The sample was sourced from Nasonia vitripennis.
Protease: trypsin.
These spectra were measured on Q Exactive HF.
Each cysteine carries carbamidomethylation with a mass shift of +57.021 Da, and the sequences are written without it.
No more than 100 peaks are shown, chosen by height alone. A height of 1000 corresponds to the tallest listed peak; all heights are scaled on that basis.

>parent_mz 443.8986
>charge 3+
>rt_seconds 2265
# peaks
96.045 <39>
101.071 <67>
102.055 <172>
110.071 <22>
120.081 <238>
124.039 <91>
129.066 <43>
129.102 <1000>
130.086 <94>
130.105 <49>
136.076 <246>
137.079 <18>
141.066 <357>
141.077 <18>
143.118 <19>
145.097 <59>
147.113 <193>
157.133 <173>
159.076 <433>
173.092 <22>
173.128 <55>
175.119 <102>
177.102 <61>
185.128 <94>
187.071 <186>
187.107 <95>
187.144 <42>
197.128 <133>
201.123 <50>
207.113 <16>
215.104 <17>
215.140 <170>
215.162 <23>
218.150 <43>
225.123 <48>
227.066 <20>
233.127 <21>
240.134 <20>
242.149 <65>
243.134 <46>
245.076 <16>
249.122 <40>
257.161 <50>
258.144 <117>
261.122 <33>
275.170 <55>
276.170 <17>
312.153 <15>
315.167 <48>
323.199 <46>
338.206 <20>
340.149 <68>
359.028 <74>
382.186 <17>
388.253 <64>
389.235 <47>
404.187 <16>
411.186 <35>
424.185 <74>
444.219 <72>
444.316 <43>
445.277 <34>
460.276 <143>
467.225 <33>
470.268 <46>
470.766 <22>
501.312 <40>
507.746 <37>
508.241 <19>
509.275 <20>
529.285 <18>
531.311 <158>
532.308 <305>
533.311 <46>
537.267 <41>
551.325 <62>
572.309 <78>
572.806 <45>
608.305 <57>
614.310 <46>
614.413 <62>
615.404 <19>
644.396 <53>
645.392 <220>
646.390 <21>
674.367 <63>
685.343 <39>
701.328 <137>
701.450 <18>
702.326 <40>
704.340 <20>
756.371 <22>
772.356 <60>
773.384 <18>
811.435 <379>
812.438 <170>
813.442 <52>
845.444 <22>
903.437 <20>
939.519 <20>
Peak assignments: 147.11 y1 +K, 275.17 y2 +Q, 388.25 y3 +I, 551.33 y4 +Y, 811.44 y6 +PY, 939.52 y7 +K, 470.27 y7 2+, 572.31 y9 2+ +GF, 187.07 b2 +GE, 129.10 y1-H2O, 130.09 y1-NH3, 257.16 y2-H2O, 258.14 y2-NH3, 159.08 a2, 424.19 int(PYY), 537.27 int(PYYI), 101.07 immonium Q, 102.06 immonium E, 120.08 immonium F, 136.08 immonium Y, 130.11 y1-H2O isotope, 137.08 immonium Y isotope, 276.17 y2 isotope, 470.77 y7 2+ isotope, 572.81 y9 2+ isotope, 812.44 y6 isotope, 813.44 y6 2nd isotope
Top hit: GEGFKPYYIQK [near certain, 99%]
PTMs: none | Chemical formula: C64H92N14O17 | Theoretical neutral mass: 1328.6765 Da | Bonds covered: 7 of 10 | Taxon: Nasonia vitripennis | Neutral mass: 1328.674 Da